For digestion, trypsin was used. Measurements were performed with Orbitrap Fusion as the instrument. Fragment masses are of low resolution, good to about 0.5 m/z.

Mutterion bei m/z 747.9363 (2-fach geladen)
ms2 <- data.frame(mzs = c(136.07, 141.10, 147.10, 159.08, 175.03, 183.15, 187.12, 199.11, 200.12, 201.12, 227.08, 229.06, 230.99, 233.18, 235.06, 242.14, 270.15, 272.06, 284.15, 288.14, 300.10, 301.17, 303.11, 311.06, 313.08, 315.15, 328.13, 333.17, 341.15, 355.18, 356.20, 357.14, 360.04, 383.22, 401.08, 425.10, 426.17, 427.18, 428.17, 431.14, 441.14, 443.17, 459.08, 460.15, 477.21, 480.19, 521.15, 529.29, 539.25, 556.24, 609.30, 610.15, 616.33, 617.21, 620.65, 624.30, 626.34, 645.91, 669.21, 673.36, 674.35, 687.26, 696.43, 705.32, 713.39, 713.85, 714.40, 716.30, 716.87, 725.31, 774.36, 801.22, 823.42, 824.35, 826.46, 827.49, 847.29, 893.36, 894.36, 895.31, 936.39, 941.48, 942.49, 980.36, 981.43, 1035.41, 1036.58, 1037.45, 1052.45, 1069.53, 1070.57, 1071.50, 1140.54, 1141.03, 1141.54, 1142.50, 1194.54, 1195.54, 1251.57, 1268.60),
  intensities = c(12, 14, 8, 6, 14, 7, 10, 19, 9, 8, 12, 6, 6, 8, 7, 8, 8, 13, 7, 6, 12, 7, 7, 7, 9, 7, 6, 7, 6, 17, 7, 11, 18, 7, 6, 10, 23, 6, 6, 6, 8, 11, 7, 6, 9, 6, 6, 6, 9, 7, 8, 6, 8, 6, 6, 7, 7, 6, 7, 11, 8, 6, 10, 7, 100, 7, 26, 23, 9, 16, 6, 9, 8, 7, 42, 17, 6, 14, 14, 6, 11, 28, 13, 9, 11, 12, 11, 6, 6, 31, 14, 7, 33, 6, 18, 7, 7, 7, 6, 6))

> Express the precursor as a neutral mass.
The neutral mass is 1493.858 Da, from (m/z − 1.00728) × 2.

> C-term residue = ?
It is arginine (R).

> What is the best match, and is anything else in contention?
LLQAQDIPSLLQR
Confidence in the match: 99%

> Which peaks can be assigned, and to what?
713.39 -> y6 | 826.46 -> y7 | 1140.54 -> y10 | 1069.53 -> y9 | 941.48 -> y8 | 426.17 -> b4 | 199.11 -> a2 | 355.18 -> b3 | 827.49 -> y7 isotope | 175.03 -> y1 | 1070.57 -> y9 isotope | 942.49 -> y8 isotope | 227.08 -> b2 | 357.14 -> y6++ | 616.33 -> y5 | 669.21 -> b6 | 303.11 -> y2 | 427.18 -> b4 isotope | 1052.45 -> y9-NH3 | 1251.57 -> y11-NH3 | 1268.60 -> y11 | 529.29 -> y4

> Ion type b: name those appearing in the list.
b2, b3, b4 and b6.